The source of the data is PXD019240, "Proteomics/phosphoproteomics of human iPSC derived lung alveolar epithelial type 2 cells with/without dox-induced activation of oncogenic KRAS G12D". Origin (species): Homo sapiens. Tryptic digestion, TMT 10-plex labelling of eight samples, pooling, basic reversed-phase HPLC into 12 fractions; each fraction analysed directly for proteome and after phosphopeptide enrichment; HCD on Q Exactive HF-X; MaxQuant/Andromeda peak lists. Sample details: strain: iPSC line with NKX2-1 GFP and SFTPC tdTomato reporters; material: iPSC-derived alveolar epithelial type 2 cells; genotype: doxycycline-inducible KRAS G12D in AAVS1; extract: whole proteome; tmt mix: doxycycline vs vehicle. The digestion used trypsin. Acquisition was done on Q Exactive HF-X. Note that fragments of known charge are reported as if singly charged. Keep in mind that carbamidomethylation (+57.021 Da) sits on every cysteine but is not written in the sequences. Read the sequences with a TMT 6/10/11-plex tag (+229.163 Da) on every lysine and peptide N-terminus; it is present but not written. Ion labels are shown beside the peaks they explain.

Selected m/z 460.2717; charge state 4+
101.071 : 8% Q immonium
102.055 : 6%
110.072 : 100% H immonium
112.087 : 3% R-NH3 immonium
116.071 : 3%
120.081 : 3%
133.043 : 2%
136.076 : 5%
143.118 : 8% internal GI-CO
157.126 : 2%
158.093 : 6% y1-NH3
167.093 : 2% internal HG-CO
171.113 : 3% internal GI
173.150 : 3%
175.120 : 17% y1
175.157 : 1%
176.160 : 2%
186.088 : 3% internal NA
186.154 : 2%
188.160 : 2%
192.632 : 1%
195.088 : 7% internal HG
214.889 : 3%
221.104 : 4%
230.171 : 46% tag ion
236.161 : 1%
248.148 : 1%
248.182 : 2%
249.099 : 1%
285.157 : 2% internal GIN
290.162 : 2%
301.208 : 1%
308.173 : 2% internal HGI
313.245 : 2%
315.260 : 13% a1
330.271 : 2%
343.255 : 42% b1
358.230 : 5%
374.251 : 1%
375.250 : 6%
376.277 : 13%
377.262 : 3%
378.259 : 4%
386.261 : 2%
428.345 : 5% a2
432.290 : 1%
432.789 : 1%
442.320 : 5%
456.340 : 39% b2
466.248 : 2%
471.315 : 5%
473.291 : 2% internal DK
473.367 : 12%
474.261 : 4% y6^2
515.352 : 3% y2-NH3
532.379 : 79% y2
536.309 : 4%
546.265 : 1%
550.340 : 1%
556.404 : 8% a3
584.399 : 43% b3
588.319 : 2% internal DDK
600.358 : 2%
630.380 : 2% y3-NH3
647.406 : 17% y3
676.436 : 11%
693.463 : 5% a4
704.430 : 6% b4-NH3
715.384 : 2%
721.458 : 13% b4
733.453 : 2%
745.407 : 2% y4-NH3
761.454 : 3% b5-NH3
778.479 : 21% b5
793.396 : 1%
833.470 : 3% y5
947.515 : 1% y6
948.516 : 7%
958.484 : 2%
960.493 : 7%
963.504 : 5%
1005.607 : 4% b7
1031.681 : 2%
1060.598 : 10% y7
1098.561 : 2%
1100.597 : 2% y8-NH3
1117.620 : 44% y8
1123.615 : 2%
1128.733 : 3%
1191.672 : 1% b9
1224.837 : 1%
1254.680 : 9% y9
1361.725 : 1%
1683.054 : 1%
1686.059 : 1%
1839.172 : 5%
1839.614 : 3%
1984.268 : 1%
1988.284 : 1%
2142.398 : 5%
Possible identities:
1. LLQHGINADDKR [confident]
Modified residues: only the fixed ones
Monoisotopic mass: 1837.0576 Da
Matched intensity: 76%
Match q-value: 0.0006
Species: Homo sapiens
Precursor neutral mass: 1837.058 Da
Residues the ladder does not order: A8-D9